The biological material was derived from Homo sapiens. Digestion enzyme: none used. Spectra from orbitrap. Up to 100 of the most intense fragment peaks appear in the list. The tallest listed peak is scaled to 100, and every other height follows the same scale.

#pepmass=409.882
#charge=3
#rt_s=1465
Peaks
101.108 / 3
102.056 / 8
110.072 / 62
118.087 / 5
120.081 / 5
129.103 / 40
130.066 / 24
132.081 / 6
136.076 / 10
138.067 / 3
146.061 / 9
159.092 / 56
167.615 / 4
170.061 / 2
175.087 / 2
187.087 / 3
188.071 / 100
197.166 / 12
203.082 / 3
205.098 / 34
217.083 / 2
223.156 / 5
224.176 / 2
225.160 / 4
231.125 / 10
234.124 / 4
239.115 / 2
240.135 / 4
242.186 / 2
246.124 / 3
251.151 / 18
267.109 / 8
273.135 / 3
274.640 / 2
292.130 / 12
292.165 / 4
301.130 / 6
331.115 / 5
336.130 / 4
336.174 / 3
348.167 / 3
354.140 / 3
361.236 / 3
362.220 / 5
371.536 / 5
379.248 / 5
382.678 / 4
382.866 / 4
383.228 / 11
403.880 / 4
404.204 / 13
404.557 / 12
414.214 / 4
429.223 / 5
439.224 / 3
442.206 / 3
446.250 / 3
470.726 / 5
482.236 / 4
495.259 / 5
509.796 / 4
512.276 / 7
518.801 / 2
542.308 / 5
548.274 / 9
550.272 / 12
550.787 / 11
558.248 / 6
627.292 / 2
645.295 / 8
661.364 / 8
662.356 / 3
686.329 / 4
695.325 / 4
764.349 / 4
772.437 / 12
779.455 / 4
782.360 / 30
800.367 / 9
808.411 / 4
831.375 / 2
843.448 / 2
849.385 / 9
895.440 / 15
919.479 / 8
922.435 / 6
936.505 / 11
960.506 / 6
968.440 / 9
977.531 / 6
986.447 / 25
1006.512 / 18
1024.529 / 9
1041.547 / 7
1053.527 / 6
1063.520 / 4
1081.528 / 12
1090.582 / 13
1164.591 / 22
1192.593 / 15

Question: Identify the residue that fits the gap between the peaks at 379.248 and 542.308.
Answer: The separation is 163.060, consistent with tyrosine (Y) at residue mass 163.063.

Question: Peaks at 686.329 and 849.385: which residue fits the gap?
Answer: A gap of 163.056 fits tyrosine (Y), residue mass 163.063.

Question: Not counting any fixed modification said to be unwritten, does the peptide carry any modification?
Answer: No, nothing to report.

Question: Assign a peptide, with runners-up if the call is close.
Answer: KLHYKHESW
Est. probability: 99%

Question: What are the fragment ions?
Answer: 110.072 immonium H | 159.092 immonium W | 205.098 y1 | 986.447 y7 | 1006.512 b8-NH3 | 404.204 p-NH3+++ | 292.130 y2 | 550.272 y8++ | 1081.528 y8-H2O | 936.505 b7 | 136.076 immonium Y | 849.385 y6 | 968.440 y7-H2O | 102.056 immonium E | 919.479 b7-NH3 | 512.276 b8++ | 429.223 int(HYK) | 379.248 b3 | 542.308 b4 | 362.220 b3-NH3 | 403.880 p-H2O+++ | 225.160 b2-NH3 | 482.236 int(KHES) | 686.329 y5 | 414.214 int(LHY) | 336.130 int(HES-H2O) | 354.140 int(HES) | 361.236 b3-H2O | 187.087 y1-H2O | 101.108 a1 | 242.186 b2 | 831.375 y6-H2O | 224.176 b2-H2O

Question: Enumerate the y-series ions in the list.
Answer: y1, y2, y5, y6, y7 and y8.